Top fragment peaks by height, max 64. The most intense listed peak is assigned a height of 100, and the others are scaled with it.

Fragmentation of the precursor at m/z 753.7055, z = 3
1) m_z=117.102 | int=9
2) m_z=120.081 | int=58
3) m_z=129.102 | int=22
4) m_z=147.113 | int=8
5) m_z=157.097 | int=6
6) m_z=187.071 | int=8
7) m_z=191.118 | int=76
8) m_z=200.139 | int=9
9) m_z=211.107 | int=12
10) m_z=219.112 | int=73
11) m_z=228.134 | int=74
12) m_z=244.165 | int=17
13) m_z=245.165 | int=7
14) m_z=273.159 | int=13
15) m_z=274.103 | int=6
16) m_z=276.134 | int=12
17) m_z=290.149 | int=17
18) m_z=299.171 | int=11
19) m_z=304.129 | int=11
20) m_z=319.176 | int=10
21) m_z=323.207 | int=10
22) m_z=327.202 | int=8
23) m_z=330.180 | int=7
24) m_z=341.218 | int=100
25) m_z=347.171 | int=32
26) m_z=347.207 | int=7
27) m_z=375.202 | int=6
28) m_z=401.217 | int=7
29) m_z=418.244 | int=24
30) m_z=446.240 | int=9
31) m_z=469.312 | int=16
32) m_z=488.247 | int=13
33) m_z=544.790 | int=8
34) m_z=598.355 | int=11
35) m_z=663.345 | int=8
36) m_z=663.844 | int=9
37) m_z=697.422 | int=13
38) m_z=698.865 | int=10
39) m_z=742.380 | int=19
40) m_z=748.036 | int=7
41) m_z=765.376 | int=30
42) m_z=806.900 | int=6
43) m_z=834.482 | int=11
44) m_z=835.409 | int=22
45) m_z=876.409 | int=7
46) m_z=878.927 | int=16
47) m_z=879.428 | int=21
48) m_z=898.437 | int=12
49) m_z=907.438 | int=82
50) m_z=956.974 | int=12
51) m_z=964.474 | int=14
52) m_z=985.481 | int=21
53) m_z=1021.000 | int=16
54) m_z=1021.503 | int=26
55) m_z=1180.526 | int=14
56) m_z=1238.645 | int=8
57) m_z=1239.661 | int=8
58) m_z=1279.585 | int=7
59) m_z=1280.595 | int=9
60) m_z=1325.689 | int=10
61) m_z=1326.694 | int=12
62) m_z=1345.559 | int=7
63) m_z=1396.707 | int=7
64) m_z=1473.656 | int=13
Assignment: AFAGVGSGESASGEAFHVEKPPK (prob. 99%)
PTMs: none
Elemental formula: C100H151N27O33
Mass error: -0.9 ppm
Explained intensity: 80%
Backbone bonds with an ion: 18 of 22
Protein: Alpha-2-HS-glycoprotein (AHSG, A0A5F5Q0V8)
Protein positions: 315-337
Species: Equus caballus
Measured neutral mass: 2258.095 Da
Specificity: one end was not made by the enzyme
Order taken from the database: A1-F2, G13-F16
Interpreted peaks: 147.113 [y1 +K], 244.165 [y2 +P], 341.218 [y3 +P], 469.312 [y4 +K], 598.355 [y5 +E], 697.422 [y6 +V], 834.482 [y7 +H], 1238.645 [y11], 1325.689 [y12 +S], 663.345 [y12++], 1396.707 [y13 +A], 698.865 [y13++], 742.380 [y14++ +S], 806.900 [y15++ +E], 835.409 [y16++ +G], 878.927 [y17++ +S], 907.438 [y18++ +G], 956.974 [y19++ +V], 985.481 [y20++ +G], 1021.000 [y21++ +A], 219.112 [b2 +AF], 290.149 [b3 +A], 347.171 [b4 +G], 446.240 [b5 +V], 129.102 [y1-H2O], 323.207 [y3-H2O], 898.437 [y18-H2O++], 191.118 [a2], 319.176 [a4], 418.244 [a5], 748.036 [prec-NH3+++], 157.097 [int GV], 187.071 [int GE], 228.134 [int AGV], 274.103 [int SGE], 276.134 [int FAG], 375.202 [int FAGV], 120.081 [Imm-F], 663.844 [y12++ isotope], 879.428 [y17++ isotope], 1021.503 [y21++ isotope], 1326.694 [y12 isotope]

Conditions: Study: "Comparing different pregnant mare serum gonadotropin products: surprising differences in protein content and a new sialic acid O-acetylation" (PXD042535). The sample under study is from Equus caballus. The study compares the protein composition and the site-specific N-glycosylation of four commercial pregnant mare serum gonadotropin (equine chorionic gonadotropin) products by proteomics. Each product is one run, analysed for protein identification and glycopeptides. The sample: material: pregnant mare serum gonadotropin product; product: company D. Protease: trypsin. What were the spectra measured on? Q Exactive.